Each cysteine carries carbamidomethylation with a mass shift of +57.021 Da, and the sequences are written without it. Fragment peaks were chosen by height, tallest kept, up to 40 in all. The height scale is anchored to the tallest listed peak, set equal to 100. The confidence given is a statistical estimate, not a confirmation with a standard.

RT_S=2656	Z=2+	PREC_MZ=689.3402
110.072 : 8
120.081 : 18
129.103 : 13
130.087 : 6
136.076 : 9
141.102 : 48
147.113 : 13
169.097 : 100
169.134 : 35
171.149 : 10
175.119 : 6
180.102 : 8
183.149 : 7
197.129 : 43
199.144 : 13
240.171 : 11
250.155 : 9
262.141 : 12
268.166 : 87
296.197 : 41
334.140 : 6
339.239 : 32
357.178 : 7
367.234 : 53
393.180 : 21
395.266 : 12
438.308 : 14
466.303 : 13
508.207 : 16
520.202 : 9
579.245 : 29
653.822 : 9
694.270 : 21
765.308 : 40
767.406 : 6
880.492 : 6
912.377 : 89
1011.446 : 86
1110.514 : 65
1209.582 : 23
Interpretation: APVVVFADADMDK
Match confidence: 0.99
Competing matches: none found
Mods: none; Elemental formula: C61H96N14O20S; Taxon: Photorhabdus laumondii
What each peak is:
ion	m/z
y1	147.113
y2	262.141
y3	393.180
y4	508.207
y5	579.245
y6	694.270
y7	765.308
y8	912.377
y9	1011.446
y10	1110.514
y11	1209.582
y12++	653.822
b2	169.097
b3	268.166
b4	367.234
b5	466.303
y1-H2O	129.103
y1-NH3	130.087
b3-H2O	250.155
a2	141.102
a3	240.171
a4	339.239
a5	438.308
PV-CO internal	169.134
VV-CO internal	171.149
PV internal	197.129
VV internal	199.144
PVV internal	296.197
FAD internal	334.140
PVVV internal	395.266
immonium F	120.081

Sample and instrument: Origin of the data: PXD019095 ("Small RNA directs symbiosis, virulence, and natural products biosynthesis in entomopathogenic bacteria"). Taxonomy: Photorhabdus laumondii. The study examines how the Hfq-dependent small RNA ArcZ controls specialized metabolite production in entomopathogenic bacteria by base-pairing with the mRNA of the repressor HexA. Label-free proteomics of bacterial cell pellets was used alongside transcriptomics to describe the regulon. Digestion enzyme: trypsin. Run on Q Exactive.